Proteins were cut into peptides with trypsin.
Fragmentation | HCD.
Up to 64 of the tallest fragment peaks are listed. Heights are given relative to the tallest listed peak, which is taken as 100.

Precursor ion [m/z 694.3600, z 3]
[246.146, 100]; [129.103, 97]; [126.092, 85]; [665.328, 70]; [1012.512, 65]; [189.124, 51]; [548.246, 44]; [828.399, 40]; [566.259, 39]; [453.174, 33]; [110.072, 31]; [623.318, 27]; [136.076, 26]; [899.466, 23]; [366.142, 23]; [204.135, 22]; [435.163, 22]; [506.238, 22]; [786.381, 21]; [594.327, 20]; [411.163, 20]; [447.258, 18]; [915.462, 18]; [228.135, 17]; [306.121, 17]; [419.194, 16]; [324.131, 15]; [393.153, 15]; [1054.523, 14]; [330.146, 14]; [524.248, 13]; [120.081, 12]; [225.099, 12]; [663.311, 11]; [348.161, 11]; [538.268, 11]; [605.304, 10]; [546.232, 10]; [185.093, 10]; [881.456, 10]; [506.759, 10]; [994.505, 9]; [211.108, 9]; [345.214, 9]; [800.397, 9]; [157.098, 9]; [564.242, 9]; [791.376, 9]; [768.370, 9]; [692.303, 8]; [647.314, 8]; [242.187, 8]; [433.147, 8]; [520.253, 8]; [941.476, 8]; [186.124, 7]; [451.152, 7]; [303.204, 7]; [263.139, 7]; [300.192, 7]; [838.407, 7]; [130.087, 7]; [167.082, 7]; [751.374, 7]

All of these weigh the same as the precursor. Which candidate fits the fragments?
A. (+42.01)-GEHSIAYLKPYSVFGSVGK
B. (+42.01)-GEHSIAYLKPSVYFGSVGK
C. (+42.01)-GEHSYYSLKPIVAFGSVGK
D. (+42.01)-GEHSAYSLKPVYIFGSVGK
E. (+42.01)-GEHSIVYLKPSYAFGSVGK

Option E. Totals of matched b and y ions: 7 for A, 7 for B, 6 for C, 6 for D and 13 for E.

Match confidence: good
Other candidates: GEHSIVYLK(+42.01)PSYAFGSVGK, speculative
Ion assignments for the first candidate:
immonium H: 110.072
immonium F: 120.081
y1-H2O: 129.103
y1-NH3: 130.087
immonium Y: 136.076
int(VG): 157.098
int(PS-H2O): 167.082
int(PS): 185.093
y2-H2O: 186.124
y2: 204.135
int(HS): 225.099
int(LK): 242.187
int(VY): 263.139
int(SIV): 300.192
y3: 303.204
b3: 366.142
int(PSYA): 419.194
b4-H2O: 435.163
y5: 447.258
b4: 453.174
y10²⁺: 506.759
a5: 538.268
b5-H2O: 548.246
b5: 566.259
y6: 594.327
b6-H2O: 647.314
b6: 665.328
a7: 800.397
b7: 828.399
y9: 915.462
b8: 941.476
y10-H2O: 994.505
y10: 1012.512